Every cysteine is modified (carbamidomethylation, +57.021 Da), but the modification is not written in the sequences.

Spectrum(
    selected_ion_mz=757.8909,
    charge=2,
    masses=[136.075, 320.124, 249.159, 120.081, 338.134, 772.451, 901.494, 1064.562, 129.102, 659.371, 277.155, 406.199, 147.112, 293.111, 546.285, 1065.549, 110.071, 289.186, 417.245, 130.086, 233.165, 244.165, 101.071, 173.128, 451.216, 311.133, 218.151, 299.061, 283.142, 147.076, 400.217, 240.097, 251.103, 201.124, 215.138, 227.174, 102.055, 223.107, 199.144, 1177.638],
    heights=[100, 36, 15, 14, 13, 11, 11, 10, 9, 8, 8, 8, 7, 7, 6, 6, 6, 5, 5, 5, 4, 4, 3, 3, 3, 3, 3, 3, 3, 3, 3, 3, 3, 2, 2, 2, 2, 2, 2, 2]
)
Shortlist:
1) SSYLYEIIEQAAK 99%
PTMs: none
Formula: C69H107N15O23
Intensity explained: 85%
Bonds covered: 10 of 12
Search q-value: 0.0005
Protein: Nuclear pore protein (DASC09_005820, A0AAV5QF58)
Neutral mass: 1513.767 Da
Order taken from the database: S1-Y3
Ions assigned:
imm(Q)	101.071
imm(E)	102.055
y1-H2O	129.102
y1-NH3	130.086
imm(Y)	136.075
a2	147.076
y1	147.112
y2-NH3	201.124
y2	218.151
SY-CO internal	223.107
II internal	227.174
YL-CO internal	249.159
SY internal	251.103
YL internal	277.155
y3	289.186
YE internal	293.111
b3-H2O	320.124
b3	338.134
y4-NH3	400.217
LYE internal	406.199
y4	417.245
b4	451.216
y5	546.285
y6	659.371
y7	772.451
y8	901.494
y9	1064.562
y10	1177.638

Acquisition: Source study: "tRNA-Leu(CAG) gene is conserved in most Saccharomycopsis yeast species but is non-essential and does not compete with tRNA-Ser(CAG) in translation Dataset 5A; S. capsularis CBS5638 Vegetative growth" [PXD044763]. The sample under study is from Saccharomycopsis capsularis. The sample: strain: CBS5638; material: cells; time: 3 days (vegetative growth); medium: YPD agar. The digestion used trypsin. Analysis was carried out on Q Exactive. The peak lists were processed by MaxQuant, which moves fragments of known charge to their 1+ m/z.